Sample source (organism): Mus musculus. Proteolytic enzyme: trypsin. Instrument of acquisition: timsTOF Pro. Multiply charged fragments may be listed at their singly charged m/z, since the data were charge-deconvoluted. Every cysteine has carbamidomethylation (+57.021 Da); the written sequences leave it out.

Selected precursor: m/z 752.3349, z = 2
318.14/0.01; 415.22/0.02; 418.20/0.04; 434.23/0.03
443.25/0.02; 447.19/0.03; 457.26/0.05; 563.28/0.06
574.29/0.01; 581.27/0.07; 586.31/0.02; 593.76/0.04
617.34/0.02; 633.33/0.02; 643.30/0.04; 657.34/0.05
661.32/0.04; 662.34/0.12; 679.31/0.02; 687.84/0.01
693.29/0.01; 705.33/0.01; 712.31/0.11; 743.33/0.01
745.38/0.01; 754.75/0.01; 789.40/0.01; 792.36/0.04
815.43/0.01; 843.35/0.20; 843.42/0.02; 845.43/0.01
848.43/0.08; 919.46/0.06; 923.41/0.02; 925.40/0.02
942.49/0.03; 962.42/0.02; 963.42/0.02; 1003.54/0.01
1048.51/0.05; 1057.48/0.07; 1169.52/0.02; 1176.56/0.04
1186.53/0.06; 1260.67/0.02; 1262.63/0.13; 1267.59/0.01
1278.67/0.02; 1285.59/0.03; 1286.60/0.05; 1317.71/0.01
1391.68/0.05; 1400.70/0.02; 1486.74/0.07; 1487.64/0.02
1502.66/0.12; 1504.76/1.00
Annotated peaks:
418.20	y3
581.27	y4
712.31	y5
843.35	y6
1057.48	y7
1186.53	y8
593.76	y8++
1285.59	y9
643.30	y9++
318.14	b3
447.19	b4
661.32	b5
792.36	b6
923.41	b7
1267.59	y9-H2O
633.33	a5
743.33	prec-H2O++
443.25	int. VEK[hydroxyisobutyryl]
574.29	int. MVEK[hydroxyisobutyryl]
Ranking:
* SMVEK[hydroxyisobutyryl]MMYDQR	0.90
Elemental formula: C62H102N16O21S3
Monoisotopic mass: 1502.6568 Da
Mass error: -1.0 ppm
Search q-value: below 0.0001
Source protein: Nuclear migration protein nudC (Nudc, O35685)
Residues: 286-296